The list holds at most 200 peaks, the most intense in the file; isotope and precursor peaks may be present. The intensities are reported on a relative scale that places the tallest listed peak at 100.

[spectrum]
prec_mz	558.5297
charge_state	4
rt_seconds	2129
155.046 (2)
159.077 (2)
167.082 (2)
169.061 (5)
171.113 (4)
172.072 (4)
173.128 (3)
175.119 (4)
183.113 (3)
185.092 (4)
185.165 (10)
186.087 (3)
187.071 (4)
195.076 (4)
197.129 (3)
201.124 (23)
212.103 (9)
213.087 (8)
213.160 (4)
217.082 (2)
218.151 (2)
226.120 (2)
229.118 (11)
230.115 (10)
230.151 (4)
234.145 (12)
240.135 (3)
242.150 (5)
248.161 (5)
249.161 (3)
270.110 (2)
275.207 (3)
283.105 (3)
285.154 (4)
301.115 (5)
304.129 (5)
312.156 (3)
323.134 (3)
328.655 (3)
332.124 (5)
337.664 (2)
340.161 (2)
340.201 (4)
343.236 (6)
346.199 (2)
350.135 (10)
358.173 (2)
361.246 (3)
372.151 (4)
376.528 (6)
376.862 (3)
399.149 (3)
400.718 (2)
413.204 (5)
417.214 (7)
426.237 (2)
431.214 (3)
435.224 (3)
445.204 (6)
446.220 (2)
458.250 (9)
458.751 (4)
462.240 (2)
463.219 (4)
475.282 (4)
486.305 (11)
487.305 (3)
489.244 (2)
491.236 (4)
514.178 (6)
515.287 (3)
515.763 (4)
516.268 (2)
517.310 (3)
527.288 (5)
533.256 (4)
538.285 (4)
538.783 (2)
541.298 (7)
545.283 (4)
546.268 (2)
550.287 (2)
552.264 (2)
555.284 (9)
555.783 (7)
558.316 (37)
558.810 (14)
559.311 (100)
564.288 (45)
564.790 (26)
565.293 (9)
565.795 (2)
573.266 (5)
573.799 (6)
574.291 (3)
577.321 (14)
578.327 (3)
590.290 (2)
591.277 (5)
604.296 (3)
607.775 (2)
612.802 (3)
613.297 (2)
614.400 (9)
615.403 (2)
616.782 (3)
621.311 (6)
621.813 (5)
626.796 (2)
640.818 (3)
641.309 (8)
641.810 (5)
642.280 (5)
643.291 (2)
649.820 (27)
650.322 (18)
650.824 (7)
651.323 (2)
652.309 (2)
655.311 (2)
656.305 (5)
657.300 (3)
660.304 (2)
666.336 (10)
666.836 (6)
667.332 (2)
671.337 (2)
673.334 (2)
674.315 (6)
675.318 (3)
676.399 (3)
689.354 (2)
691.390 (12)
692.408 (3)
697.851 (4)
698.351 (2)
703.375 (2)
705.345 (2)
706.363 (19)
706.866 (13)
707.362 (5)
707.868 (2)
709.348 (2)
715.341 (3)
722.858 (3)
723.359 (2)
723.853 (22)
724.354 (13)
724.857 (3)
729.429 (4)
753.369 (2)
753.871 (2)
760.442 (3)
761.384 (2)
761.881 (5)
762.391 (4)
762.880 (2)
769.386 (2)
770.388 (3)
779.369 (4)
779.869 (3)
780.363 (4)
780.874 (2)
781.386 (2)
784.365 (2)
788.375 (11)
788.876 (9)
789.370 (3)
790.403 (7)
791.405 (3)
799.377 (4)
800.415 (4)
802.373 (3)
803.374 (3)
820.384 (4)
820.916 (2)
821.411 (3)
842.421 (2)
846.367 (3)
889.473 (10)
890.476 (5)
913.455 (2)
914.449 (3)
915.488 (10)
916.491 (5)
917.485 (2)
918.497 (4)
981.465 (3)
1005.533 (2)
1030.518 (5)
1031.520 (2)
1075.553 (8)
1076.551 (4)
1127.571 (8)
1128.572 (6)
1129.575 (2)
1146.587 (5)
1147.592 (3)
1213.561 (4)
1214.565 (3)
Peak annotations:
mz,ion
564.29,y10^2
649.82,y12^2
564.79,y10^2 M+1
706.36,y13^2
650.32,y12^2 M+1
706.87,y13^2 M+1
486.31,y4
915.49,y8
350.14,b3
555.28,y10-18^2
614.40,y5
458.25,y8^2
565.29,y10^2 M+2
1127.57,y10
641.31,y12-17^2
555.78,y10-18^2 M+1
650.82,y12^2 M+2
621.31,y11^2
1128.57,y10 M+1
674.32,b6-18
376.53,y10^3
445.20,b4-18
514.18,internal-PDGED
707.36,y13^2 M+2
573.27,b5-18
169.06,b2-18
761.88,y14-17^2
621.81,y11^2 M+1
332.12,b3-18
641.81,y12-17^2 M+1
916.49,y8 M+1
1030.52,y9
591.28,b5
458.75,y8^2 M+1
515.76,y9^2
187.07,b2
820.38,b7
285.15,internal-IGN
697.85,y13-17^2
729.43,y6
340.20,internal-KPN
463.22,b4
487.31,y4 M+1
770.39,y14^2
612.80,y11-17^2
376.86,y10^3 M+1
435.22,a4
821.41,y15^2 M+1
640.82,y12-18^2
675.32,b6-18 M+1
399.15,internal-PDGE
802.37,b7-18
275.21,y2
516.27,y9^2 M+1
698.35,y13-17^2 M+1
1031.52,y9 M+1
159.08,a2
1129.58,y10 M+2
615.40,y5 M+1
761.38,y14-18^2
358.17,internal-QTQ
707.87,y13^2 M+3
270.11,internal-PDG
340.16,internal-QTQ-18
651.32,y12^2 M+3
820.92,y15^2
565.80,y10^2 M+3
Possible sequences:
* EGYLQTQIGNPDGEDKPNKK (99%)
Elemental formula: C95H151N27O35
Error: +1.4 ppm
Bond coverage: 15 of 19
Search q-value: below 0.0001
Source protein: fructose-bisphosphate aldolase (Esi_0138_0072, D7FJY2)
Protein positions: 265-284
Organism: Ectocarpus siliculosus
Neutral mass: 2230.090 Da

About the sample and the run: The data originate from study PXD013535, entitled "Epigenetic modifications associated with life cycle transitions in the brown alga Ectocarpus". Organism(s): Ectocarpus siliculosus. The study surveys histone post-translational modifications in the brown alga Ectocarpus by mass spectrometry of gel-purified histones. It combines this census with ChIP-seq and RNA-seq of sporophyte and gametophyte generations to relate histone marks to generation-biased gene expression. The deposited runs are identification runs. Sample details: strain: Ec32; material: histones from isolated nuclei; extract: acid-extracted histones, SDS-PAGE gel band, protease digest. Digestion: trypsin. Peptides were fragmented with HCD and the spectra were recorded on Q Exactive HF-X.